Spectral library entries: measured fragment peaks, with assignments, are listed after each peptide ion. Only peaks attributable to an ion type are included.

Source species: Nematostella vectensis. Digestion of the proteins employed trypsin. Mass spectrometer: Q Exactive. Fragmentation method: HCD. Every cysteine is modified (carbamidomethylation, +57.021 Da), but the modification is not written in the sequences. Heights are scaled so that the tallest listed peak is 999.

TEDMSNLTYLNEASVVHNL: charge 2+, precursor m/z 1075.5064
203.103 179 a2
229.118 78 y2-NH3
231.097 234 b2
237.135 215 internal VH
246.145 86 y2
247.075 77 internal DM
252.110 159 internal HN
328.113 85 b3-H2O
346.124 999 b3
383.203 959 y3
477.160 133 b4
482.272 412 y4
564.196 79 b5
581.340 149 y5
661.211 142 b6-NH3
668.374 330 y6
678.240 81 b6
739.409 270 y7
773.309 133 b7-H2O
774.300 158 b7-NH3
791.320 271 b7
850.445 153 y8-H2O
868.455 168 y8
874.354 93 b8-H2O
875.341 106 b8-NH3
892.374 106 b8
964.481 88 y9-H2O
965.473 185 y9-NH3
982.493 539 y9
1037.428 83 b9-H2O
1038.426 92 b9-H2O isotope
1095.578 515 y10
1241.619 89 y11-NH3
1258.644 603 y11
1341.672 90 y12-H2O
1342.666 140 y12-NH3
1359.692 784 y12
1472.766 173 y13
1586.815 161 y14
1673.853 169 y15
Posterior probability: 99%

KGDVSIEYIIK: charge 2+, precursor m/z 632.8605
101.108 33 a1
102.055 71 imm E
129.102 999 y1-H2O
130.086 347 y1-NH3
136.076 318 imm Y
147.113 754 y1
169.098 31 b2-NH3
173.129 48 internal SI-CO
186.124 61 b2
201.123 58 internal SI
215.139 89 internal IE-CO
242.186 69 y2-H2O
243.134 68 internal IE
260.197 436 y2
283.141 58 b3-H2O
284.123 85 b3-NH3
301.151 136 b3
372.225 65 a4
373.281 77 y3
400.219 78 b4
536.345 121 y4
600.333 79 b6
623.850 57 p-H2O 2+
624.346 216 p-NH3 2+
665.386 61 y5
712.356 50 b7-NH3
729.375 197 b7
892.440 319 b8
964.567 80 y8
1005.525 343 b9
1079.588 70 y9
1118.608 117 b10
1136.624 193 y10
Posterior probability: 99%